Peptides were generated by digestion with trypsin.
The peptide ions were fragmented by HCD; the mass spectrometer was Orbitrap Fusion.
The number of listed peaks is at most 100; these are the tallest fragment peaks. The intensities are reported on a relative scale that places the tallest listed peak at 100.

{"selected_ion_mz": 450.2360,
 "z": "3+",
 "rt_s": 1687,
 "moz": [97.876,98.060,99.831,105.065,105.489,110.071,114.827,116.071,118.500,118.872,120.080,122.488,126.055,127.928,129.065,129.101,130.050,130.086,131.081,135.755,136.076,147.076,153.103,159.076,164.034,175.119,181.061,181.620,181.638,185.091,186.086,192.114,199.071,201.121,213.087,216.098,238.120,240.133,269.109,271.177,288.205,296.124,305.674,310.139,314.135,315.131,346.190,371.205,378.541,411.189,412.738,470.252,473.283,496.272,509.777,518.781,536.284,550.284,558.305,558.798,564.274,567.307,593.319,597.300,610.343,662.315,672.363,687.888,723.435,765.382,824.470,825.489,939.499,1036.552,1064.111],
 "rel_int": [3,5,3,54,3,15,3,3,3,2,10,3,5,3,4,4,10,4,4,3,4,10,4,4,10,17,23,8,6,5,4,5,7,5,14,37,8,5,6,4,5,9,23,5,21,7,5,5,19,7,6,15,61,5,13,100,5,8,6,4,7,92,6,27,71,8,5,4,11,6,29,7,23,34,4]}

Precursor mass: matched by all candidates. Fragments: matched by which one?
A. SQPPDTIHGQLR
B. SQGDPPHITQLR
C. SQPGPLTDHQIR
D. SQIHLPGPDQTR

Option A. Match counts for b and y ions: 14 for A, 4 for B, 6 for C and 3 for D.

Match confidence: very strong, 99%
Peak annotations:
110.071: imm(H)
175.119: y1
185.091: internal PD-CO
186.086: internal GQ
199.071: b2-NH3
213.087: internal PD
216.098: b2
271.177: y2-NH3
288.205: y2
296.124: b3-NH3
305.674: y5²⁺
310.139: internal PPD
314.135: internal PDT
346.190: y9³⁺
378.541: y10³⁺
411.189: internal PPDT
412.738: y7²⁺
470.252: y8²⁺
473.283: y4
509.777: y9-H2O²⁺
518.781: y9²⁺
558.305: y10-H2O²⁺
558.798: y10-NH3²⁺
564.274: internal PDTIH
567.307: y10²⁺
593.319: y5-NH3
610.343: y5
723.435: y6
824.470: y7
939.499: y8
1036.552: y9